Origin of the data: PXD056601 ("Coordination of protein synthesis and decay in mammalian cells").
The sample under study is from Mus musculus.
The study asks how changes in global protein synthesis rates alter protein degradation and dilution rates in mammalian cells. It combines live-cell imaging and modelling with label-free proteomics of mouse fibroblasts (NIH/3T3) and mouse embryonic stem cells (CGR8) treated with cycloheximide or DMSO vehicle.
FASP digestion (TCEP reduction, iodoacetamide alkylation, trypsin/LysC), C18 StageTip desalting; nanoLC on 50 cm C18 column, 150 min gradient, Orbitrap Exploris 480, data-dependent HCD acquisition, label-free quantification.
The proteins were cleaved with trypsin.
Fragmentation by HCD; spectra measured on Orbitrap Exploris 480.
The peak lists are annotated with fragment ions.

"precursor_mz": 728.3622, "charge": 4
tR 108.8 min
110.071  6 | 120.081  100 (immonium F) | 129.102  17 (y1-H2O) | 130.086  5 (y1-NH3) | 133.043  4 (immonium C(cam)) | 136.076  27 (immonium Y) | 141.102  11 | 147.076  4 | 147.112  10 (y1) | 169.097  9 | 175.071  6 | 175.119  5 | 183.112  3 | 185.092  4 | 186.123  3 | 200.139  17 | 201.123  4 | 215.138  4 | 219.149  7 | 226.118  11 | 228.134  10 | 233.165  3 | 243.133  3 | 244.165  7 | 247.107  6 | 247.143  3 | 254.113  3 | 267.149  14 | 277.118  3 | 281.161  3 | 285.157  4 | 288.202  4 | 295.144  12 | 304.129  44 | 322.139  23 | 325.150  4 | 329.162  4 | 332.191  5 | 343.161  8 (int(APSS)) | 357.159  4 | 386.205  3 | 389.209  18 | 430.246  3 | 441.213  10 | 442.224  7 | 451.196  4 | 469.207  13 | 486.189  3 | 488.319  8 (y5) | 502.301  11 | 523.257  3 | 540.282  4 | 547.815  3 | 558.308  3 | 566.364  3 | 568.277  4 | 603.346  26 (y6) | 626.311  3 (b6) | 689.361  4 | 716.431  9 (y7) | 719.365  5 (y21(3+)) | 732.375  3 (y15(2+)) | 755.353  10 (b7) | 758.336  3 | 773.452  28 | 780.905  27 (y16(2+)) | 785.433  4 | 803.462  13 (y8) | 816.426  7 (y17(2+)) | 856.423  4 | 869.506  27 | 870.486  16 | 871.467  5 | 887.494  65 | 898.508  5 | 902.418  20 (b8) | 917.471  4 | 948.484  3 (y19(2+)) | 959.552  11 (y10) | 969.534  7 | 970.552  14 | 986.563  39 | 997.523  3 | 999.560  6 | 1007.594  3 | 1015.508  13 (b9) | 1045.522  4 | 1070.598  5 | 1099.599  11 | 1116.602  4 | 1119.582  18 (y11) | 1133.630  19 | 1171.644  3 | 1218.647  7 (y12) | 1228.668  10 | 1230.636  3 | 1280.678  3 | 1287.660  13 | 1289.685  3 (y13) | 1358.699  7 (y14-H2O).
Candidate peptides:
1. GPDKDIEFIYTAPSSAVC[+57.0215]GVSLDVGGKK 90%
Molecular formula: C128H204N32O43S; Precursor mass error: -9.7 ppm; Backbone bonds with an ion: 16 of 27; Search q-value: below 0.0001; Source protein: Metalloproteinase inhibitor 2 (Timp2, P25785); Residues: 81-108; Species: Mus musculus; Observed mass: 2909.420 Da
Probable co-eluting peptide: SSFFVNGLTLGGQK [z=2] - 175.07 is b2 | 322.14 is b3 | 332.19 is y3 | 469.21 is b4 | 502.30 is y5 | 568.28 is b5 | 773.45 is y8 | 887.49 is y9 | 986.56 is y10 | 1133.63 is y11